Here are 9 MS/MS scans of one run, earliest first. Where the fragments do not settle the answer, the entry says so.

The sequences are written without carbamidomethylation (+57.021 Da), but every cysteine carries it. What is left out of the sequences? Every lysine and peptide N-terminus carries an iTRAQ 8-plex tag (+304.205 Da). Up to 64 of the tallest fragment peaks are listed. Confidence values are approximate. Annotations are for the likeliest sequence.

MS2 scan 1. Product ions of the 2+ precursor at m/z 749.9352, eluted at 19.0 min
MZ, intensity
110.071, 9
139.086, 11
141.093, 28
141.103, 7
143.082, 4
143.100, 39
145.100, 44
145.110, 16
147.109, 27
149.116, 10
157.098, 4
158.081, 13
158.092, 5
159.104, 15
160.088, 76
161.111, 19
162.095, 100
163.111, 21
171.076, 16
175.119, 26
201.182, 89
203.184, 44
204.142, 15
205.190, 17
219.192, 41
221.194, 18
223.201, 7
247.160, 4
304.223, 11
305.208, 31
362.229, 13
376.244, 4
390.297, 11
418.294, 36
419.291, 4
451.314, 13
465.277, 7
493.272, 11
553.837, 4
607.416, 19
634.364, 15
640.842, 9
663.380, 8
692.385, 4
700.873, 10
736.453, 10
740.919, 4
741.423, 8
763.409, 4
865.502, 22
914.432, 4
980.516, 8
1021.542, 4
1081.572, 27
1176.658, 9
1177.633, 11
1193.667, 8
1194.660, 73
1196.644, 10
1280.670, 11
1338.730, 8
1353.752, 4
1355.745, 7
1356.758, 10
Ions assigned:
305.21  cleaved tag
390.30  a1
418.29  b1
451.31  y1
607.42  y2
634.36  b3
736.45  y3
740.92  p-H2O^2
741.42  p-NH3^2
763.41  b4
865.50  y4
1081.57  y6
Best hit: LSEEERK (less likely, 25%); else ISEEERK (less likely, 25%); else IESEREK (less likely, 10%); else another sequence or form (about even, 40%)

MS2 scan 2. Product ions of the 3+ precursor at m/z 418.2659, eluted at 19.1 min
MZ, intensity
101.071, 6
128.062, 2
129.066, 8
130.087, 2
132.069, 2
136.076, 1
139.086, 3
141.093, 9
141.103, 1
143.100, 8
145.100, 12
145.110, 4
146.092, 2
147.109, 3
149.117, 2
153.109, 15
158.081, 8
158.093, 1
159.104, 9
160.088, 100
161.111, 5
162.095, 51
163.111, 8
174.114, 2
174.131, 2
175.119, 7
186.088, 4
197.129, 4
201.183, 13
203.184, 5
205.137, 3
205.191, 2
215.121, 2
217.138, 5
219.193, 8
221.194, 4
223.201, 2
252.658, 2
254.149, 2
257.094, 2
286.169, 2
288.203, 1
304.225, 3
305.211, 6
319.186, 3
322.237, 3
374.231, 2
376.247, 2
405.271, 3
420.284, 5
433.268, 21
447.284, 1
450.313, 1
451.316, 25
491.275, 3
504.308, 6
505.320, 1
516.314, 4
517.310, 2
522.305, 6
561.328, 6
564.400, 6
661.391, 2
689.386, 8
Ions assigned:
101.07  imm(Q)
305.21  cleaved tag
405.27  a1
433.27  b1
451.32  y1
561.33  b3
564.40  y2
661.39  a5
689.39  b5
Best hit: QGAAGLK (about even, 50%); else another sequence or form (about even, 50%)

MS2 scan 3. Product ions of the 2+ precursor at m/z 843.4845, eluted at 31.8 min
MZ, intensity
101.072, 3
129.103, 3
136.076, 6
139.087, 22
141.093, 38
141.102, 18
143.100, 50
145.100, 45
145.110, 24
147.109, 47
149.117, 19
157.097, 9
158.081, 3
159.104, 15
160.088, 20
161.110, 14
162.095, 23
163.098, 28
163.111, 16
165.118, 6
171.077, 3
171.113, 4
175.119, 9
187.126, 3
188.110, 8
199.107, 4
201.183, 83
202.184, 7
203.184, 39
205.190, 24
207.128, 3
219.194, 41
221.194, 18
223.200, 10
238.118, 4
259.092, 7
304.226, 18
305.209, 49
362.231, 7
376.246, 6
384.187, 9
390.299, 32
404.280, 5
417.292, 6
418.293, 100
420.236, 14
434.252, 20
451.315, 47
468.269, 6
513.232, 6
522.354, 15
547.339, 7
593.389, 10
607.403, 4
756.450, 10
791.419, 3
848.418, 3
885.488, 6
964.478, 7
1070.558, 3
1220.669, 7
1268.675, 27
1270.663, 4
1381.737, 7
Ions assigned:
101.07  imm(Q)
136.08  imm(Y)
305.21  cleaved tag
384.19  internal PTGQ
390.30  a1
418.29  b1
434.25  y5-H2O^2
451.32  y1
522.35  y2
593.39  y3
756.45  y4
885.49  y5
1070.56  y7
1268.68  y9
Best hit: IPTGQEYAAK (highly likely, 90%)

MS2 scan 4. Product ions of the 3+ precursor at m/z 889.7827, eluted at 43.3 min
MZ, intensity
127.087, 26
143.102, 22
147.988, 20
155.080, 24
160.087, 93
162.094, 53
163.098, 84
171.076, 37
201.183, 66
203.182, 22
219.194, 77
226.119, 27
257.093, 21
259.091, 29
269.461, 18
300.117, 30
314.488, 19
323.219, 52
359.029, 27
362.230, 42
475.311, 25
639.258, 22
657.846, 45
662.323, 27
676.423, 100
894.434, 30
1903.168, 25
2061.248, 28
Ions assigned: no ion series assigned
Best hit: no confident match

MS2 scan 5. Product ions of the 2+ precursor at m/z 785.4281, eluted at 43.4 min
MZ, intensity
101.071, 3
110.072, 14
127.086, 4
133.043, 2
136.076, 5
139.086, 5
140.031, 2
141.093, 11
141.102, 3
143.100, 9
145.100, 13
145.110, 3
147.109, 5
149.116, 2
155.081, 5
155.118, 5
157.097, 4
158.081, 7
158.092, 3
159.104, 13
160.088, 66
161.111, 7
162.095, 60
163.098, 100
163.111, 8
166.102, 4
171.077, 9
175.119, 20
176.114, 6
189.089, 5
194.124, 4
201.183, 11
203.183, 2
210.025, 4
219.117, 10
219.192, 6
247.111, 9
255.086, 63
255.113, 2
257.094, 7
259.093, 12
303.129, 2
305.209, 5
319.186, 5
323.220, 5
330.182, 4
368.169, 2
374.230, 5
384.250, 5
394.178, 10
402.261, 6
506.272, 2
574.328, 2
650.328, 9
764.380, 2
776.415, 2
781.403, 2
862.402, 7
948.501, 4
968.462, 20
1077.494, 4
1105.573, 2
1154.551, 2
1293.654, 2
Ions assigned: no ion series assigned
Best hit: unassigned

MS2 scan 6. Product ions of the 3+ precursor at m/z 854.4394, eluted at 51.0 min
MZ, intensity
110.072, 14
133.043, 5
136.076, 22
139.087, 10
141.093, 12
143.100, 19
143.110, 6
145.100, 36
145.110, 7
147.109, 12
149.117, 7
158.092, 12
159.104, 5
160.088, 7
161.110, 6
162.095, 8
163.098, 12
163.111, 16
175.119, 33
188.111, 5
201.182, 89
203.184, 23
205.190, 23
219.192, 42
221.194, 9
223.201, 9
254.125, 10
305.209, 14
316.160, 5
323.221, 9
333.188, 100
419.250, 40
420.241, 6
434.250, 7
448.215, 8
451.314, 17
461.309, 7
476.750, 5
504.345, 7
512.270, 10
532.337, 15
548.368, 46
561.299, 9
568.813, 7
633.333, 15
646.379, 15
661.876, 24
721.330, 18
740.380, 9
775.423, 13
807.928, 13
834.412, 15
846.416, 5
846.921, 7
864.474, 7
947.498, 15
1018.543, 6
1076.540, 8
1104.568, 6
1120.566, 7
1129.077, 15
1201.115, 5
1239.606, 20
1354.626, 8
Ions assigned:
305.21  cleaved tag
323.22  y3^2
419.25  b1
451.31  y1
504.35  a2
532.34  b2
548.37  y2
Best hit: NLQEEEASGQWDPQPPK (less likely, 20%); else RWSVSSGGAAERSVCTDK (less likely, 10%); else another sequence or form (more likely than not, 70%)

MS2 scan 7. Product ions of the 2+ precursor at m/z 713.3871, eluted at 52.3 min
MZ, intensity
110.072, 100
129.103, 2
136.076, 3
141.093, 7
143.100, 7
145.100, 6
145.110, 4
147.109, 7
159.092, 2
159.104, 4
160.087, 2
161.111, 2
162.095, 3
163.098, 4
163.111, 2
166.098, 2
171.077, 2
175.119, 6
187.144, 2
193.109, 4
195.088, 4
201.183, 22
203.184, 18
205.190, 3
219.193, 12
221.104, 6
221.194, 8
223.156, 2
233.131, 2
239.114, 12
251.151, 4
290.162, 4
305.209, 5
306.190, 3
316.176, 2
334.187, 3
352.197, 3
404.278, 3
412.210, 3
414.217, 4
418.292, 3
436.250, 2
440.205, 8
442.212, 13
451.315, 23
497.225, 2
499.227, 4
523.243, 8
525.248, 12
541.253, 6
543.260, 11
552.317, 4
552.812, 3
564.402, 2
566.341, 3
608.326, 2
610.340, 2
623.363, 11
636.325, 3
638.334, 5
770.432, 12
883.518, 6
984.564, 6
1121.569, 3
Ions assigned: no ion series assigned
Best hit: no reliable match

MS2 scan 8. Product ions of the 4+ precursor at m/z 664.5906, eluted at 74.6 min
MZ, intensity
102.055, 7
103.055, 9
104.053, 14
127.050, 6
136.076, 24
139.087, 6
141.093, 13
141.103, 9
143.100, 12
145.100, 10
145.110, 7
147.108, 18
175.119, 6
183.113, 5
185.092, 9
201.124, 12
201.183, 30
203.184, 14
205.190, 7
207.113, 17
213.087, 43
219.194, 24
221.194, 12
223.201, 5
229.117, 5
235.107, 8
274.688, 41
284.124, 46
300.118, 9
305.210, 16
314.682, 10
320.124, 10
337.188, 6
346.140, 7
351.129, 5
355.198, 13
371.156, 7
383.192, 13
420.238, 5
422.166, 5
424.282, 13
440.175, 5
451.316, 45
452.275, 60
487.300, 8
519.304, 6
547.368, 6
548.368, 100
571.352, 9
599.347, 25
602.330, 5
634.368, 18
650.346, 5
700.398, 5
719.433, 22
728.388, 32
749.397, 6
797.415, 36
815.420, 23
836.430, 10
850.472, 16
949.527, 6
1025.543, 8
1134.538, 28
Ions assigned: no ion series assigned
Best hit: no peptide assigned

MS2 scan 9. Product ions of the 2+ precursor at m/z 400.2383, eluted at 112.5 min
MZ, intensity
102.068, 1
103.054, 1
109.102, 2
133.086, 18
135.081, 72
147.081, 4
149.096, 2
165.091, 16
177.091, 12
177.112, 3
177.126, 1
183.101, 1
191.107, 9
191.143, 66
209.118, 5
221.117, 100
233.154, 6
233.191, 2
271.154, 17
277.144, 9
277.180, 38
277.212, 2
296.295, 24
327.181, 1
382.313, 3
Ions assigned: no ion series assigned
Best hit: no peptide assigned

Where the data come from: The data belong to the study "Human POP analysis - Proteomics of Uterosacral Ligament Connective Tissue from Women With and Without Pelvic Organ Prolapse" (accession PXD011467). Sample source (organism): Homo sapiens. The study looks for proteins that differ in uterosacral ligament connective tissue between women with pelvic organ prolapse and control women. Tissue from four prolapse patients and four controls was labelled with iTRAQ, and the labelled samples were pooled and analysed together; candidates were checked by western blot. Conditions of this sample: material: uterosacral ligament connective tissue. Peptides were generated by digestion with trypsin. The mass spectrometer was Q Exactive.